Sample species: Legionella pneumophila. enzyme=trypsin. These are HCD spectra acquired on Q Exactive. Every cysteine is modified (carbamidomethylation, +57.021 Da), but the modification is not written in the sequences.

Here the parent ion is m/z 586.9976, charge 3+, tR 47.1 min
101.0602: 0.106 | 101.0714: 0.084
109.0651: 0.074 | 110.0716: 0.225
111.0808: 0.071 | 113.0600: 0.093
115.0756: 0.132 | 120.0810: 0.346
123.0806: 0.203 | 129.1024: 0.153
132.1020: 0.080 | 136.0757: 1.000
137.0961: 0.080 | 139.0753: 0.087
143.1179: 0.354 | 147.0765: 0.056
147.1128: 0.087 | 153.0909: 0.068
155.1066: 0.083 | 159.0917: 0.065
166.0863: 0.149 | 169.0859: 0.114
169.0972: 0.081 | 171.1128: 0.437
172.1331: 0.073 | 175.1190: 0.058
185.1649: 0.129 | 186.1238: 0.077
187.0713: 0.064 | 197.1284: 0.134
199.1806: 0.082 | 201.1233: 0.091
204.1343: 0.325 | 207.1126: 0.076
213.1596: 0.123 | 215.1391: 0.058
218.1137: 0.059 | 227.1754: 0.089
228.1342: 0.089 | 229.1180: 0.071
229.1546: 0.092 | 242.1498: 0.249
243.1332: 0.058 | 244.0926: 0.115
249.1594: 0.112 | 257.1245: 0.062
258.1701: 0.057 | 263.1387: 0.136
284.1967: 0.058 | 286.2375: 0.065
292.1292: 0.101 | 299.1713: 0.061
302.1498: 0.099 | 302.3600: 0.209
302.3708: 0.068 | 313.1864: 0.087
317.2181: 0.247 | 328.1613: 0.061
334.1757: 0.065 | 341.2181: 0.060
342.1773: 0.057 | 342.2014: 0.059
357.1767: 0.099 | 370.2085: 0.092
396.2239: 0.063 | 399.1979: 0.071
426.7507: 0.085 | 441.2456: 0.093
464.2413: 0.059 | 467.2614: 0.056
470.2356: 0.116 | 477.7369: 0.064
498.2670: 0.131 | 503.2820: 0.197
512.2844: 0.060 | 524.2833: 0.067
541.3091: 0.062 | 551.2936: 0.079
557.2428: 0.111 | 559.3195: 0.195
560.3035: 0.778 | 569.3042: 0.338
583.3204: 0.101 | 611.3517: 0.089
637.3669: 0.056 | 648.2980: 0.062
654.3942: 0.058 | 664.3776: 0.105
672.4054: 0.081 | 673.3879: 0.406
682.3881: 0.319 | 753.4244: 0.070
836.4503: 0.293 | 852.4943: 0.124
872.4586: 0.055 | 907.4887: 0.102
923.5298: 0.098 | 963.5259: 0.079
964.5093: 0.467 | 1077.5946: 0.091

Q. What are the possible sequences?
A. VAAAGAGALLGAYLGGQ(deam)IGK
Certainty: strong, 95%

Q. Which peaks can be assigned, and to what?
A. 136.08 = immonium Y | 560.30 = y6+ | 964.51 = y10+ | 171.11 = b2+ | 673.39 = y7+ | 143.12 = a2+ | 569.30 = b8+ | 204.13 = y2+ | 682.39 = b9+ | 836.45 = y8+ | 242.15 = b3+ | 317.22 = y3+ | 503.28 = y5+ | 129.10 = y1-H2O+ | 498.27 = b7+ | 852.49 = b11+ | 244.09 = internal GGQ(deam) | 664.38 = b9-H2O+ | 907.49 = y9+ | 292.13 = internal GAY | 357.18 = internal LGGQ(deam) | 923.53 = b12+ | 441.25 = b6+ | 370.21 = b5+ | 1077.59 = y11+ | 227.18 = internal LL | 228.13 = internal LGG | 313.19 = b4+ | 147.11 = y1+ | 199.18 = internal LL-CO | 551.29 = b8-H2O+ | 186.12 = y2-H2O+ | 334.18 = internal YLG | 187.07 = internal GQ(deam) | 257.12 = internal AGAG | 541.31 = a8+ | 243.13 = internal Q(deam)I | 215.14 = internal Q(deam)I-CO | 654.39 = a9+ | 284.20 = internal LLG

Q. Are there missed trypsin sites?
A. Zero missed sites.

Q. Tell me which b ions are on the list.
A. b2, b3, b4, b5, b6, b7, b8, b9, b11 and b12.

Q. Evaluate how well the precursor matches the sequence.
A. The deviation from the calculated m/z of 586.9965 is +1.9 ppm.